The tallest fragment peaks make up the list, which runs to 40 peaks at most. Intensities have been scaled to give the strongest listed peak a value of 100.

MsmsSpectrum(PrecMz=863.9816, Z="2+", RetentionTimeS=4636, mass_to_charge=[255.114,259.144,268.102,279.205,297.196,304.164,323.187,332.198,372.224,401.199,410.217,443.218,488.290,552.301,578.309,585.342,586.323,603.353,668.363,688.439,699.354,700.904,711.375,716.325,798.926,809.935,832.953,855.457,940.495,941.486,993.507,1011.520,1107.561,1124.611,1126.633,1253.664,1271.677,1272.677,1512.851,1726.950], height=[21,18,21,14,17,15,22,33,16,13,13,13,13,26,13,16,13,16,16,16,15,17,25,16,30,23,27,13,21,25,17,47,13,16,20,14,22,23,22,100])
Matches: {"DVLKFLAAGTHLGGTNL": "strong, 90%"}
Mods: none | Explained intensity: 50% | Bond coverage: 6 of 16 | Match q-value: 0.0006 | Measured neutral mass: 1725.949 Da
Fragment ions: [(332.198, "int(FLA)"), (443.218, "y5-H2O"), (585.342, "b5-H2O"), (586.323, "b5-NH3"), (603.353, "b5"), (711.375, "y7"), (855.457, "precursor-NH3++"), (940.495, "y10"), (993.507, "y11-H2O"), (1011.520, "y11"), (1107.561, "y12-NH3"), (1124.611, "y12"), (1253.664, "y13-H2O"), (1271.677, "y13"), (1272.677, "y13 iso1"), (1512.851, "y15"), (1726.950, "precursor")]

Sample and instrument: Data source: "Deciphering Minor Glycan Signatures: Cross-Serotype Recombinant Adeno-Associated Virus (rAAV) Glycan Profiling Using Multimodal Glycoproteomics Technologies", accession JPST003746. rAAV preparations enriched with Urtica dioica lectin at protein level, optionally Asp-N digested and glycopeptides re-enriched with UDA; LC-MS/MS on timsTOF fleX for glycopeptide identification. Conditions of this sample: organism: adeno-associated virus (recombinant vector); strain: AAV serotype 5; material: purified recombinant AAV vector preparation. Digestion enzyme: Asp-N. Mass spectrometer: timsTOF fleX MALDI-2.